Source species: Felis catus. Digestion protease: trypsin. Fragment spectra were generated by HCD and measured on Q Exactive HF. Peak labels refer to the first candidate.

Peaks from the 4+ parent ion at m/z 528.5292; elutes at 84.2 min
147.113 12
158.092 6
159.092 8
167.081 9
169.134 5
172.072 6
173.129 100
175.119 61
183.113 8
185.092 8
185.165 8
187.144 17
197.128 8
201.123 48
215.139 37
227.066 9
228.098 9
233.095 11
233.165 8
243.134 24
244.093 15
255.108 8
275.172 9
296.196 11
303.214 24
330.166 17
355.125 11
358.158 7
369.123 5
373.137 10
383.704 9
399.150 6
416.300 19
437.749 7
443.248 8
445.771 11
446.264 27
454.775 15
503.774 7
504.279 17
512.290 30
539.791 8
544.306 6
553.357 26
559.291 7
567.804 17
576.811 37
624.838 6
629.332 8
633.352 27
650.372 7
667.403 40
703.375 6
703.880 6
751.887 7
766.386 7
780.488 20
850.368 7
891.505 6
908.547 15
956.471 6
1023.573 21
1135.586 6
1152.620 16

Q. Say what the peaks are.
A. 175.119 -> y1, 303.214 -> y2, 416.300 -> y3, 553.357 -> y4, 667.403 -> y5, 780.488 -> y6, 908.547 -> y7, 454.775 -> y7(2+), 1023.573 -> y8, 512.290 -> y8(2+), 1152.620 -> y9, 576.811 -> y9(2+), 633.352 -> y10(2+), 201.123 -> b2, 443.248 -> b4, 158.092 -> y1-NH3, 650.372 -> y5-NH3, 446.264 -> y7-NH3(2+), 503.774 -> y8-NH3(2+), 1135.586 -> y9-NH3, 567.804 -> y9-H2O(2+), 624.838 -> y10-NH3(2+), 703.375 -> y12-H2O(2+), 703.880 -> y12-NH3(2+), 183.113 -> b2-H2O, 296.196 -> b3-H2O, 173.129 -> a2, 172.072 -> int NG, 187.144 -> int TL-CO, 197.128 -> int TL-H2O, 215.139 -> int TL, 243.134 -> int IE, 244.093 -> int DQ, 330.166 -> int SIE, 355.125 -> int EDQ-H2O, 373.137 -> int EDQ

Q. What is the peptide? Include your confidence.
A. ISIEMNGTLEDQLNHLKR
Certainty: 99%